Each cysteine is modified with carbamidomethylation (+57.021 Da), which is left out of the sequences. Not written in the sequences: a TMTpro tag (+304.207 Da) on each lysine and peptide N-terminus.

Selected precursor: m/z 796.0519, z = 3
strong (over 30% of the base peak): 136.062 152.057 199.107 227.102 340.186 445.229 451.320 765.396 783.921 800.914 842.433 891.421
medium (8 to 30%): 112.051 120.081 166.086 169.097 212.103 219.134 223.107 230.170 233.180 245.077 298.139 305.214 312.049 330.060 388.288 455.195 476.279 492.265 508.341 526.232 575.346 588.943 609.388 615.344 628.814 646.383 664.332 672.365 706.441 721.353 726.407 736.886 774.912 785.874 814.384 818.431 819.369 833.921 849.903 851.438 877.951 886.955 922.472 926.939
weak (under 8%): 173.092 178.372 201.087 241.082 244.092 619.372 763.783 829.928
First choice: RLSLES(+79.97)EGANEGATAAPELS - 55% / RLS(+79.97)LESEGANEGATAAPELS - 40%
Too few site-determining ions to place the modification firmly.
Protein's organism: Mus musculus
Observed mass: 2385.134 Da
Explained peaks, assuming the first: y(2) (219.134) | int. APE (298.139) | intact tag (305.214) | int. PEL (340.186) | y(4) (445.229) | b(9)-H3PO4^2+ (615.344) | b(8)^2+ (628.814) | b(9)^2+ (664.332) | b(10)-H3PO4^2+ (672.365) | b(10)^2+ (721.353) | b(11)-H3PO4^2+ (736.886) | b(12)-H3PO4^2+ (765.396) | b(11)^2+ (785.874) | b(13)-H3PO4^2+ (800.914) | b(12)^2+ (814.384) | b(13)^2+ (849.903) | b(14)-H3PO4^2+ (851.438) | b(15)-H3PO4^2+ (886.955) | b(14)-H2O^2+ (891.421) | b(16)-H3PO4^2+ (922.472) | b(15)-H2O^2+ (926.939)

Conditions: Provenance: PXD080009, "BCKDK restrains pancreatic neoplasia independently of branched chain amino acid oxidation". The origin of the sample is Mus musculus. Sample details: material: pancreas tissue; extract: phosphopeptide enrichment (Fe-NTA). The sample was digested using trypsin. Instrument used: Orbitrap Fusion Lumos. Fragmentation used: HCD.